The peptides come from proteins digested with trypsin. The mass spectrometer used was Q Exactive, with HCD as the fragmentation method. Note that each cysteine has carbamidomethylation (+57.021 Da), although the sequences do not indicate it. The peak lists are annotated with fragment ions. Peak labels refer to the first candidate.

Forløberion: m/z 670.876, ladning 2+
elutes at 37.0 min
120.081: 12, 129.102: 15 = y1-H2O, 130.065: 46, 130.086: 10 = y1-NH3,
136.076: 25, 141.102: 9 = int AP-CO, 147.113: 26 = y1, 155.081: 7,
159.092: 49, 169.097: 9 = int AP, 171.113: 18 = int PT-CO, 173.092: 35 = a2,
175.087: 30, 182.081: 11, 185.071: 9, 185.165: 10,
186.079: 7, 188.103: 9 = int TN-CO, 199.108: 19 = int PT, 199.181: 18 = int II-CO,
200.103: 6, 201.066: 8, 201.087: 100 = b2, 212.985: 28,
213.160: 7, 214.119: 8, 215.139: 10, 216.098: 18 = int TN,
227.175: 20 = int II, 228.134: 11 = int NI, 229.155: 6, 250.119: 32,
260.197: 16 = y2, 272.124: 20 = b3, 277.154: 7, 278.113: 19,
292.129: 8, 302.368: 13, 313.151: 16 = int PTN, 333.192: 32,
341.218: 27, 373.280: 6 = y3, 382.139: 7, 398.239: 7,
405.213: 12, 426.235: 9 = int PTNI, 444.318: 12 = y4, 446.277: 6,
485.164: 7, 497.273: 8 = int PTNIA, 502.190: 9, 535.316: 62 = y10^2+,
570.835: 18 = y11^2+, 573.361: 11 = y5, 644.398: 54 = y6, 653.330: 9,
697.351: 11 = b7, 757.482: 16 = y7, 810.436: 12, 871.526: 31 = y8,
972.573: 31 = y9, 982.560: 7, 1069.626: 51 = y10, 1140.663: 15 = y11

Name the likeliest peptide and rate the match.
AEAPTNIAEAIIK
How sure: 0.99

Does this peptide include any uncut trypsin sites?
There are none.

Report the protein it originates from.
Elongation factor G (fusA, Q5ZYP6), residues 680 to 692.

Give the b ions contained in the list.
b2, b3 and b7.

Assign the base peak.
The ion at m/z 201.087 is b2, corresponding to the first 2 residues (AE), charge 1+.